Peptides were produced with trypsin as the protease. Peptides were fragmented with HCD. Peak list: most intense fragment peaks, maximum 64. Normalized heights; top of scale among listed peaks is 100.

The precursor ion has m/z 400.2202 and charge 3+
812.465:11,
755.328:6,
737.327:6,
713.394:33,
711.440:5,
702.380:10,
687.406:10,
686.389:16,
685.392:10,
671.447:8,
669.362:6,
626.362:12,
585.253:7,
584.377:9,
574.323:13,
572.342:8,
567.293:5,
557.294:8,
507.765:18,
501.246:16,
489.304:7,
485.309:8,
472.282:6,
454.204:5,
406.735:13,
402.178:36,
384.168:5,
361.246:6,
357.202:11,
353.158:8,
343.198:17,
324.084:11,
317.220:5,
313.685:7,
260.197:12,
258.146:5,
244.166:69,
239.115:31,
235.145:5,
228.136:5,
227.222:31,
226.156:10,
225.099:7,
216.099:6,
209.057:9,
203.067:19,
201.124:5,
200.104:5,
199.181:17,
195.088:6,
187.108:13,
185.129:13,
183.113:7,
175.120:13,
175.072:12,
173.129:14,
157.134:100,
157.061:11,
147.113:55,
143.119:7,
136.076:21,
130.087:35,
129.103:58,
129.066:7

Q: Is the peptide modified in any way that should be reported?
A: None to report.

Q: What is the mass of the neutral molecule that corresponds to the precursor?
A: With 1.00728 as the proton mass, (m/z − 1.00728) × 3 = 1197.639 Da.

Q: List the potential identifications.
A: AISDVSHQTLK 0.99

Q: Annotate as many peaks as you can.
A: 147.113 y1 +K, 260.197 y2 +L, 361.246 y3 +T, 489.304 y4 +Q, 626.362 y5 +H, 313.685 y5++, 713.394 y6 +S, 357.202 y6++, 812.465 y7 +V, 406.735 y7++, 507.765 y9++ +SD, 185.129 b2 +AI, 129.103 y1-H2O, 130.087 y1-NH3, 472.282 y4-NH3, 157.134 a2, 244.166 a3, 173.129 internal-IS-CO, 175.072 internal-SD-CO, 183.113 internal-IS-H2O, 187.108 internal-VS, 201.124 internal-IS, 203.067 internal-SD, 225.099 internal-SH, 343.198 internal-QTL, 353.158 internal-SHQ, 454.204 internal-SHQT

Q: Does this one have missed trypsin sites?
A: No, none.

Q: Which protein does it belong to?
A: Nucleolar complex protein 3 homolog (noc3l, Q6DRN3), residues 54 to 64.